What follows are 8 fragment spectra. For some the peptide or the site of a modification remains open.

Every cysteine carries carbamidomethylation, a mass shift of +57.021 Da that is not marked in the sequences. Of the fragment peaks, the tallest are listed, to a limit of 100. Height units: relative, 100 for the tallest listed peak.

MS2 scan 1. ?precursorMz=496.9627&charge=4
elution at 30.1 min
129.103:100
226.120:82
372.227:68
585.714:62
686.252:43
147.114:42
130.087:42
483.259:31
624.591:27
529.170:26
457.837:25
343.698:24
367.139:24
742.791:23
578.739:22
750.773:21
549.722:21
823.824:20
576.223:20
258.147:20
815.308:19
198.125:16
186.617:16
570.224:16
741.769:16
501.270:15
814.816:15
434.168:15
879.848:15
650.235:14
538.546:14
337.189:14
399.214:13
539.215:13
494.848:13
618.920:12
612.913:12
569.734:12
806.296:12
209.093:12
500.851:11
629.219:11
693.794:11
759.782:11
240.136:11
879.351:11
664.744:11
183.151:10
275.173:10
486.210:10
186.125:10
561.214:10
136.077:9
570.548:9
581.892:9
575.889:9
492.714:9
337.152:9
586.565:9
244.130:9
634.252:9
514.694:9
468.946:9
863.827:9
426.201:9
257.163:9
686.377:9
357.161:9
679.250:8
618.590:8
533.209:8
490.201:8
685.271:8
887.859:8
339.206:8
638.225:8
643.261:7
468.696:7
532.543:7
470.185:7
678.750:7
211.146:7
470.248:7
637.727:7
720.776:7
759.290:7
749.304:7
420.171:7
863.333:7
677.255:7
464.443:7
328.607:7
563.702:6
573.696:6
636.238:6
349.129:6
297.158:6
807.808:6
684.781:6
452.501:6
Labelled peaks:
147.114,y1 +K
275.173,y2 +Q
372.227,y3 +P
186.617,y3++
501.270,y4 +E
343.698,y6++ +GK
643.261,y11++
823.824,y14++ +MET
887.859,y15++ +Q
624.591,y16+++ +P
468.696,y16++++
211.146,b2 +LP
339.206,b3 +Q
470.248,b4 +M
742.791,b13++
129.103,y1-H2O
130.087,y1-NH3
257.163,y2-H2O
258.147,y2-NH3
483.259,y4-H2O
399.214,y7-H2O++
634.252,y11-H2O++
684.781,y12-H2O++
685.271,y12-NH3++
749.304,y13-H2O++
814.816,y14-H2O++
815.308,y14-NH3++
879.351,y15-NH3++
183.151,a2
492.714,p-NH3++++
357.161,internal-PQM
490.201,internal-QMET
468.946,y16++++ isotope
879.848,y15-NH3++ isotope
Candidate: LPQMETEGMDEGKEPQK with a calcium ion in place of two protons (+37.947 Da); the site is not settled
Estimated probability: 90%
Observed mass: 1983.822 Da

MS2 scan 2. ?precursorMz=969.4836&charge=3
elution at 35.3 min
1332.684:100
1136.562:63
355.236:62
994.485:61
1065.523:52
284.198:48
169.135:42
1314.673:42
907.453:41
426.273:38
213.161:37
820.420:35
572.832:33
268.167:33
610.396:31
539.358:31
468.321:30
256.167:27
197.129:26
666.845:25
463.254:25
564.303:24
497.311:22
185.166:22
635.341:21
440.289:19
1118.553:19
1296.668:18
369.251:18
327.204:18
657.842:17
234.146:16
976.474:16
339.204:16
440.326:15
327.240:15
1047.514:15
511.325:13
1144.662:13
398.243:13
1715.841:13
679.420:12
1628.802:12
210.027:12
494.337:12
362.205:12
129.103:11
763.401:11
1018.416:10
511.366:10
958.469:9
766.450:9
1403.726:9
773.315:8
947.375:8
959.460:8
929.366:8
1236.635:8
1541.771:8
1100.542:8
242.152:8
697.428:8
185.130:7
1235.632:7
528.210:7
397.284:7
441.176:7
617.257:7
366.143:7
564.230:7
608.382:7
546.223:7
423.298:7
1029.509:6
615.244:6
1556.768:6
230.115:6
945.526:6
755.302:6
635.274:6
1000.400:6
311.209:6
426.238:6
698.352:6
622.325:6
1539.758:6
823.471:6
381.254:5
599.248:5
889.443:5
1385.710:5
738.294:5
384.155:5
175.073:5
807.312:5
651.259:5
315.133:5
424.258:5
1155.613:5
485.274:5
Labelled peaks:
234.146,y2 +SK
362.205,y3 +Q
463.254,y4 +T
564.303,y5 +T
635.341,y6 +A
763.401,y7 +Q
820.420,y8 +G
907.453,y9 +S
994.485,y10 +S
1065.523,y11 +A
1136.562,y12 +A
1235.632,y13 +V
1332.684,y14 +P
666.845,y14++
1403.726,y15 +A
213.161,b2 +VL
284.198,b3 +A
355.236,b4 +A
468.321,b5 +L
539.358,b6 +A
610.396,b7 +A
697.428,b8 +S
129.103,y1-H2O
889.443,y9-H2O
976.474,y10-H2O
1047.514,y11-H2O
1118.553,y12-H2O
1314.673,y14-H2O
657.842,y14-H2O++
1385.710,y15-H2O
1541.771,y17-H2O
1628.802,y18-H2O
1715.841,y19-H2O
679.420,b8-H2O
766.450,b9-H2O
823.471,b10-H2O
1155.613,b14-H2O
1556.768,b19-H2O
185.166,a2
327.240,a4
440.326,a5
511.366,a6
169.135,internal-PV-CO
175.073,internal-SS
185.130,internal-LA
197.129,internal-PV
230.115,internal-TQ
242.152,internal-VAA
256.167,internal-LAA
268.167,internal-APV
315.133,internal-ASSS(-18.01)
327.204,internal-AALA
339.204,internal-APVA
369.251,internal-LAAL
426.238,internal-PVAAS
1236.635,y13 isotope
Candidate: VLAALAASSGSSSASSS(-18.01)SAPVAASSGQATTQSK
Estimated probability: 25%
Close rivals: VLAALAASSGSSSASSSS(-18.01)APVAASSGQATTQSK (confidence 25%); VLAALAASSGSSSASS(-18.01)SSAPVAASSGQATTQSK (confidence 10%); VLAALAASSGSSSAS(-18.01)SSSAPVAASSGQATTQSK (confidence 5%)
These differ only in where the modification sits.
Observed mass: 2905.429 Da

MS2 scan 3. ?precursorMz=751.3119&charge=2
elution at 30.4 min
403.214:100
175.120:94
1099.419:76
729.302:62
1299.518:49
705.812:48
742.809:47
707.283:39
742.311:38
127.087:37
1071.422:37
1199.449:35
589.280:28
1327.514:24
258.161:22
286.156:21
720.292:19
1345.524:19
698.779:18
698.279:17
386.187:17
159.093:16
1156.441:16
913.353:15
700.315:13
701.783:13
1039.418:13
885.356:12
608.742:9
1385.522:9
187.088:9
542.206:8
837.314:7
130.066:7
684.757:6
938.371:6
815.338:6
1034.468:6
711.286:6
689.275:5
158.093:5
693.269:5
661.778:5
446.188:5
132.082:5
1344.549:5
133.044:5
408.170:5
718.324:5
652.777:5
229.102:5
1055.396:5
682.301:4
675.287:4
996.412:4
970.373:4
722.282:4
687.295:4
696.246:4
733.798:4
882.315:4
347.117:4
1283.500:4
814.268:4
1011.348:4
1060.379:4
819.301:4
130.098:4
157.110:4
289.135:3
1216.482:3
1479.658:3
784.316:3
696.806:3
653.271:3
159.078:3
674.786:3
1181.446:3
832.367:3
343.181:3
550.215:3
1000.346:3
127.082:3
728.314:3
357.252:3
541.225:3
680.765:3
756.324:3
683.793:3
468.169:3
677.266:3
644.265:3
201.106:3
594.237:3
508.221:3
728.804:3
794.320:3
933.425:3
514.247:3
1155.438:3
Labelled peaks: none made
Candidate: none found
Observed mass: 1500.609 Da

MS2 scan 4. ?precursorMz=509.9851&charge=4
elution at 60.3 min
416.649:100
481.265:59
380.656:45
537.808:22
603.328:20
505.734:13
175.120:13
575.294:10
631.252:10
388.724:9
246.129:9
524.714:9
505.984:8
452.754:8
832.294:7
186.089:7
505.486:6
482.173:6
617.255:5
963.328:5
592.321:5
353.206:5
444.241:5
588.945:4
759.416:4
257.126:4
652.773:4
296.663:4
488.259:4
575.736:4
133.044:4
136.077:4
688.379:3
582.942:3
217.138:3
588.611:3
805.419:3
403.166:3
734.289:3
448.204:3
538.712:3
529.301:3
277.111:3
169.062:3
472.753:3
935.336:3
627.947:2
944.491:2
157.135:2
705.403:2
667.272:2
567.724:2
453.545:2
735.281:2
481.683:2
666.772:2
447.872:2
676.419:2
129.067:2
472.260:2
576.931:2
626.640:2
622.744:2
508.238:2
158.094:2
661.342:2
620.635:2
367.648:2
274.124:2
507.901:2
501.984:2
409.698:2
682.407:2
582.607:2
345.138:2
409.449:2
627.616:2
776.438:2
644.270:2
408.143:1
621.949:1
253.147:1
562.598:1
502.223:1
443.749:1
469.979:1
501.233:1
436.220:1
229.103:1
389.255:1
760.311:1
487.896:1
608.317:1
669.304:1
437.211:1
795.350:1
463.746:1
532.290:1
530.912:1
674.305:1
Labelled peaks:
175.120,y1 +R
253.147,y4++ +SSR
592.321,y5 +S
296.663,y5++
705.403,y6 +I
353.206,y6++
776.438,y7 +A
388.724,y7++
452.754,y8++ +Q
481.265,y9++ +G
537.808,y10++ +I
603.328,y11++ +M
453.545,y12+++ +D(+37.95)
507.901,y13+++ +Y
409.449,y14++++ +I
588.611,y15+++ +E
469.979,y16++++ +L
274.124,b2 +CL
403.166,b3 +E
832.294,b6 +IYD(+37.95)
963.328,b7 +M
158.094,y1-NH3
488.259,y4-NH3
575.294,y5-NH3
688.379,y6-NH3
759.416,y7-NH3
443.749,y8-H2O++
444.241,y8-NH3++
944.491,y9-NH3
472.260,y9-H2O++
472.753,y9-NH3++
133.044,a1
246.129,a2
935.336,a7
505.486,p-H2O++++
505.734,p-NH3++++
186.089,internal-GQ
257.126,internal-GQA
136.077,immonium Y
409.698,y14++++ isotope
505.984,p-NH3++++ isotope
508.238,y13+++ isotope
588.945,y15+++ isotope
Candidate: CLEIYDMIGQAISSSRR and a calcium ion in place of two protons (+37.947 Da), position not fixed by the fragments
Estimated probability: 90%
Observed mass: 2035.911 Da

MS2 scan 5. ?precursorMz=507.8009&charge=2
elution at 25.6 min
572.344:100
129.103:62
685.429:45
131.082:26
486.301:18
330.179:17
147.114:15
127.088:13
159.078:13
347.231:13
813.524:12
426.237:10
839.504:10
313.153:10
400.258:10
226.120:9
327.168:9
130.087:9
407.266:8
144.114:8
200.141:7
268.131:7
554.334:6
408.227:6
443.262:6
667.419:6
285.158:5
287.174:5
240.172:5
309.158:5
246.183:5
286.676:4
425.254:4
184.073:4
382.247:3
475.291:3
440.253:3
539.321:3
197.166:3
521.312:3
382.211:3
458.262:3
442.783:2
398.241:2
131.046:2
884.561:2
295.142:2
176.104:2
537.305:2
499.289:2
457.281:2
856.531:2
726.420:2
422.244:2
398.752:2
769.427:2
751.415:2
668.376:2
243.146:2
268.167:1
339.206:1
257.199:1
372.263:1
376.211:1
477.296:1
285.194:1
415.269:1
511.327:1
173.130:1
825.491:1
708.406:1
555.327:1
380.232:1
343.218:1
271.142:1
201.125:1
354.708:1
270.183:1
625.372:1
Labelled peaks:
147.114,y1 +K
246.183,y2 +V
347.231,y3 +T
475.291,y4 +Q
572.344,y5 +P
286.676,y5++
685.429,y6 +L
343.218,y6++
813.524,y7 +K
407.266,y7++
884.561,y8 +A
442.783,y8++
131.046,b1 +(+43.01)-S
330.179,b3 +AK
443.262,b4 +L
668.376,b6 +PQ
769.427,b7 +T
129.103,y1-H2O
130.087,y1-NH3
457.281,y4-H2O
458.262,y4-NH3
554.334,y5-H2O
667.419,y6-H2O
398.752,y7-NH3++
184.073,b2-H2O
313.153,b3-NH3
425.254,b4-H2O
426.237,b4-NH3
751.415,b7-H2O
376.211,b7-H2O++
415.269,a4
499.289,p-NH3++
173.130,internal-TV-CO
200.141,internal-AK
201.125,internal-TV
226.120,internal-PQ
309.158,internal-PQT-H2O
327.168,internal-PQT
339.206,internal-LPQ
440.253,internal-LPQT
Candidate: (+43.01)-SAKLPQTVK
Estimated probability: 90%
Theoretical neutral mass: 1013.5869 Da | Precursor mass error: +0.3 ppm | Observed mass: 1013.587 Da | Residues whose order the peaks leave open: none

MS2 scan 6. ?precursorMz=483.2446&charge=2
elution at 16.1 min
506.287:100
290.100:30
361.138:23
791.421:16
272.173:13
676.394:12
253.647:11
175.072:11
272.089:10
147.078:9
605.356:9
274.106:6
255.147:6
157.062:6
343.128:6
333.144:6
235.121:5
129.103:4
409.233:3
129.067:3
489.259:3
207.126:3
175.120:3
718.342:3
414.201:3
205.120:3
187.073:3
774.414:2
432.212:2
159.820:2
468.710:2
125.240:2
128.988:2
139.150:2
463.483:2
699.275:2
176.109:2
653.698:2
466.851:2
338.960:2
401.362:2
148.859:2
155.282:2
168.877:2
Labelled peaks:
175.120,y1 +R
272.173,y2 +P
409.233,y3 +H
506.287,y4 +P
253.647,y4++
605.356,y5 +V
676.394,y6 +A
791.421,y7 +D
175.072,b2 +SS
290.100,b3 +D
361.138,b4 +A
255.147,y2-NH3
489.259,y4-NH3
157.062,b2-H2O
272.089,b3-H2O
343.128,b4-H2O
147.078,a2
333.144,a4
187.073,internal-DA
207.126,internal-PH-CO
235.121,internal-PH
274.106,internal-SDA
Candidate: SSDAVPHPR
Estimated probability: 99%
Theoretical neutral mass: 964.4726 Da | Precursor mass error: +2.1 ppm | Observed mass: 964.475 Da | Termini: one end was not made by the enzyme | Residues whose order the peaks leave open: none

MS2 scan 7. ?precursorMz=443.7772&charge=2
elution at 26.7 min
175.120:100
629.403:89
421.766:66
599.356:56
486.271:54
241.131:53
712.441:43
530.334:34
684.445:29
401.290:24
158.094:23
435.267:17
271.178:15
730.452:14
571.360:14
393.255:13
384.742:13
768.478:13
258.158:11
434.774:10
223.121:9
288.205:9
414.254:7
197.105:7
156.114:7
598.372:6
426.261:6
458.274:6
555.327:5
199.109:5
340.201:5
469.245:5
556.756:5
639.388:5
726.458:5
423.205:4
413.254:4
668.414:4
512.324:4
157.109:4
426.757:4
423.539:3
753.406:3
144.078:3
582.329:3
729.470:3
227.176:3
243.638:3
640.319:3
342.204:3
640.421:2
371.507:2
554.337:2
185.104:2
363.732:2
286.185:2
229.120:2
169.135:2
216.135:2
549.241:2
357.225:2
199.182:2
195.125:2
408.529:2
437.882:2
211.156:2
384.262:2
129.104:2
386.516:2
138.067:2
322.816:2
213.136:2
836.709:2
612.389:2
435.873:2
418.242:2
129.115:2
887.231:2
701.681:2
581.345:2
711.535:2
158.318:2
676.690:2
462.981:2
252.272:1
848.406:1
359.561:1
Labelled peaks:
175.120,y1 +R
288.205,y2 +L
401.290,y3 +I
530.334,y4 +E
629.403,y5 +V
393.255,y6++ +R
258.158,b2 +TR
357.225,b3 +V
486.271,b4 +E
243.638,b4++
599.356,b5 +I
712.441,b6 +L
157.109,y1-H2O
158.094,y1-NH3
271.178,y2-NH3
384.262,y3-NH3
512.324,y4-H2O
768.478,y6-NH3
384.742,y6-NH3++
241.131,b2-NH3
340.201,b3-NH3
469.245,b4-NH3
581.345,b5-H2O
582.329,b5-NH3
458.274,a4
571.360,a5
684.445,a6
434.774,p-H2O++
435.267,p-NH3++
199.182,internal-IL-CO
227.176,internal-IL
229.120,internal-VE
342.204,internal-VEI
129.115,immonium R
Candidate: TRVEILR
Estimated probability: 99%
Theoretical neutral mass: 885.5396 Da | Precursor mass error: +0.3 ppm | Observed mass: 885.540 Da | Termini: one end was not made by the enzyme | Residues whose order the peaks leave open: none

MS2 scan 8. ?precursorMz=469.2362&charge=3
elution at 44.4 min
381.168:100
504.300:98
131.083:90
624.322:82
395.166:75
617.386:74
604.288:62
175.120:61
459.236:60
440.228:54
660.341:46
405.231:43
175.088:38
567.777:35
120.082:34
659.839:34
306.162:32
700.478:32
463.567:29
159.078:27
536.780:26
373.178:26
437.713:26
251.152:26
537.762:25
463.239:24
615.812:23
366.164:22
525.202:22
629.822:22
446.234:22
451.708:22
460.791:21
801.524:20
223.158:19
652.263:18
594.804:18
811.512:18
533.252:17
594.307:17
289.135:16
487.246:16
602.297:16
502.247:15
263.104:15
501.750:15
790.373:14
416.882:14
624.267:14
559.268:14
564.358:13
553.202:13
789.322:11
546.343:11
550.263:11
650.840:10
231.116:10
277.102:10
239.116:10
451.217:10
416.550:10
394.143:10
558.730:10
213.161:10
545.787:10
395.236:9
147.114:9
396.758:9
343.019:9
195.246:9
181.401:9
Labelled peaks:
175.120,y1 +R
306.162,y2 +M
405.231,y3 +V
504.300,y4 +V
617.386,y5 +L
567.777,y9++
624.322,y10++ +L
416.550,y10+++
659.839,y11++ +A
440.228,y11+++
159.078,b2 +SA
553.202,b5 +LNE(+37.95)
652.263,b6 +V
789.322,b7 +H
395.166,b7++
451.708,b8++ +L
289.135,y2-NH3
501.750,y8-H2O++
502.247,y8-NH3++
559.268,y9-NH3++
615.812,y10-NH3++
650.840,y11-H2O++
131.083,a2
525.202,a5
624.267,a6
463.239,p-H2O+++
463.567,p-NH3+++
213.161,internal-LV
223.158,internal-HL-CO
231.116,internal-VM
251.152,internal-HL
416.882,y10+++ isotope
660.341,y11++ isotope
Candidate: SALNEVHLVVMR and a calcium ion in place of two protons (+37.947 Da), position not fixed by the fragments
Estimated probability: 90%
Observed mass: 1404.687 Da

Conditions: Protein digestion was performed with trypsin. Instrument: Orbitrap Exploris 480; fragmentation: HCD.